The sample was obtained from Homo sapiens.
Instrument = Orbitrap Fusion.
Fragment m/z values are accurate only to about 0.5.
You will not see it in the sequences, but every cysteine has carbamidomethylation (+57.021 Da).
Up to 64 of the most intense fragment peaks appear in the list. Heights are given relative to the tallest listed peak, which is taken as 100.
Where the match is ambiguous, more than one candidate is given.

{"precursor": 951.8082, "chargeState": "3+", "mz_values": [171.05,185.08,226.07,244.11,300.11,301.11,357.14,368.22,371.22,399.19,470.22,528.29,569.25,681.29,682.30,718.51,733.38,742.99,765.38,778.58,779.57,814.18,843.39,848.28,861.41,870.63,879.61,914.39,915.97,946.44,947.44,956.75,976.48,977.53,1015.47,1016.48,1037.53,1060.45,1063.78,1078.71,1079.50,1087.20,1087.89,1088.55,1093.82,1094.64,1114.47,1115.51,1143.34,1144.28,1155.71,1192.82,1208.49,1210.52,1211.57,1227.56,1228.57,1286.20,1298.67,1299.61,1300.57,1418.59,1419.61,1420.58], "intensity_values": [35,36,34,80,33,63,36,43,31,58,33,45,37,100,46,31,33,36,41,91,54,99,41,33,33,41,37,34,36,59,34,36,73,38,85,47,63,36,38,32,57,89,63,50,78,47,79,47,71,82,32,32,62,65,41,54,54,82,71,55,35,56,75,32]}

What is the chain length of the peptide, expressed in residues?
Length: 26 residues.

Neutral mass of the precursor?
The neutral mass is 2852.403 Da, from (m/z − 1.00728) × 3.

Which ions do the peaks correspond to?
368.22  y_3
843.39  y_7
914.39  y_8
1015.47  y_9
1114.47  y_10
1227.56  y_11
1298.67  y_12
718.51  y_13++
1087.20  y_20++
681.29  b_6
1079.50  b_10
1208.49  b_11
1418.59  b_13
778.58  b_14++
814.18  b_15++
870.63  b_16++
682.30  b_6 isotope
1016.48  y_9 isotope
1115.51  y_10 isotope
1299.61  y_12 isotope

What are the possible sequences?
K[Label:13C(6)15N(2)]DGQMLPGEDEPLHALVTANTMENVK[Label:13C(6)15N(2)]
Confidence in the match: confident, 99%

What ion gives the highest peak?
The peak at m/z 681.29 is b_6: the first 6 residues (KDGQML), charge 1+.

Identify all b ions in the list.
b6, b10, b11, b13, b14, b15 and b16.

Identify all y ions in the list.
y3, y7, y8, y9, y10, y11, y12, y13 and y20.